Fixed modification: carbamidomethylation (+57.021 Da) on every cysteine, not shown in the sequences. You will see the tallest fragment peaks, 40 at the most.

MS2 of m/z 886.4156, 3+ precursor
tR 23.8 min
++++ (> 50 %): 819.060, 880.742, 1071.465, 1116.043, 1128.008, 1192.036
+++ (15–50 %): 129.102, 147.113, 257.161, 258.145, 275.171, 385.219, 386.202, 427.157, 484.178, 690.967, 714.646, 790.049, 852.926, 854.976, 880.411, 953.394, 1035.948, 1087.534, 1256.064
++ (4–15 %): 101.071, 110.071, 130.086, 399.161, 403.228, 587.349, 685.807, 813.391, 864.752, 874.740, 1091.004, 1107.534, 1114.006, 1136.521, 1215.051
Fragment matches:
mz,ion
147.113,y1
275.171,y2
403.228,y3
587.349,y5
852.926,y15 2+
1087.534,y19 2+
1116.043,y20 2+
790.049,y21 3+
819.060,y22 3+
427.157,b4
484.178,b5
953.394,b9
685.807,b13 2+
1035.948,b19 2+
1071.465,b20 2+
1128.008,b21 2+
1192.036,b22 2+
1256.064,b23 2+
129.102,y1-H2O
130.086,y1-NH3
257.161,y2-H2O
258.145,y2-NH3
385.219,y3-H2O
386.202,y3-NH3
1107.534,y20-NH3 2+
399.161,a4
880.411,prec-H2O 3+
880.742,prec-NH3 3+
101.071,Imm-Q
110.071,Imm-H
Putative peptide: SDSHGPKEDGGFRHSEAFEALQQK, 90%
Mods: none
Formula: C113H169N35O40
Explained intensity: 87%
Bond coverage: 11 of 23
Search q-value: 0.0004
Species: Homo sapiens

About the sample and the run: The sample comes from Homo sapiens. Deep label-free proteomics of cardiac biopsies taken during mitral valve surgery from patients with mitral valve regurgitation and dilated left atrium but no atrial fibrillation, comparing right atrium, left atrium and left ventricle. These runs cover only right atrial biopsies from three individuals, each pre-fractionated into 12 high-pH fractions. Experimental condition: material: right atrium biopsy; clinical group: mitral valve regurgitation; fraction: 6. Proteolysis was carried out with trypsin. Which instrument and fragmentation? Q Exactive and HCD.